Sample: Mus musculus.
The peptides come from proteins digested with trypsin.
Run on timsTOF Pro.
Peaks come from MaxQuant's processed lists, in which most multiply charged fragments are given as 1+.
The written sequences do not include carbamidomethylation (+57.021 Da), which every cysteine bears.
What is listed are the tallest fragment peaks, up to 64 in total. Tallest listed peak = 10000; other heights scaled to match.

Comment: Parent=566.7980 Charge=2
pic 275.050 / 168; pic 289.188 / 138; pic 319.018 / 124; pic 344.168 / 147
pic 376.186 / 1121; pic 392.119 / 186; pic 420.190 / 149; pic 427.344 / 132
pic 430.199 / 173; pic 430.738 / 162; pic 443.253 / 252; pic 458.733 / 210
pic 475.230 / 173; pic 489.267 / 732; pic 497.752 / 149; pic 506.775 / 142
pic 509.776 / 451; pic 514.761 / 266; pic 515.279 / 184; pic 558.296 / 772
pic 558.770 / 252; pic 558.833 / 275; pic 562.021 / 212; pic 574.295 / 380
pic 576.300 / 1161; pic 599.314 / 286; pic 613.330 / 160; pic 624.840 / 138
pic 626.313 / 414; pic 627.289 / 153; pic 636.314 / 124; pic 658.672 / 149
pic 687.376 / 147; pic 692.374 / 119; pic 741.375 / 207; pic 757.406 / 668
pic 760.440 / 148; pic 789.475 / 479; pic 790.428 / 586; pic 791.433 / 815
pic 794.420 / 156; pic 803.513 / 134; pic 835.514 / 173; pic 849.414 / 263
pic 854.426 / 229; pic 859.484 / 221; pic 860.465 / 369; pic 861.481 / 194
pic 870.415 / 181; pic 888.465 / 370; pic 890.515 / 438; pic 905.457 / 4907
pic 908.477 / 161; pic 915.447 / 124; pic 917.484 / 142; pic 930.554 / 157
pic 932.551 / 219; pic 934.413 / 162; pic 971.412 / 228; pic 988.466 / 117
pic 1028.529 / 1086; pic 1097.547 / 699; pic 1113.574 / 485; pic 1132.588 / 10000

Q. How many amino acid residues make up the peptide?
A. 9 residues in total.

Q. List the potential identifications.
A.
#1 NLDK(hib)SIDNK | 90%

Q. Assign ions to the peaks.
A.
- y3, 376.19
- int. LDK(hib), 443.25
- y4, 489.27
- y8++, 509.78
- y5-H2O, 558.30
- y5, 576.30
- b5-H2O, 626.31
- b5-NH3, 627.29
- b6, 757.41
- y6, 790.43
- b7-H2O, 854.43
- y7, 905.46
- precursor, 1132.59

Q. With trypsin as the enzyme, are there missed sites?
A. No.

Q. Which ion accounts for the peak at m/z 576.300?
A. At m/z 576.300: y5, corresponding to the last 5 residues (SIDNK), charge 1+.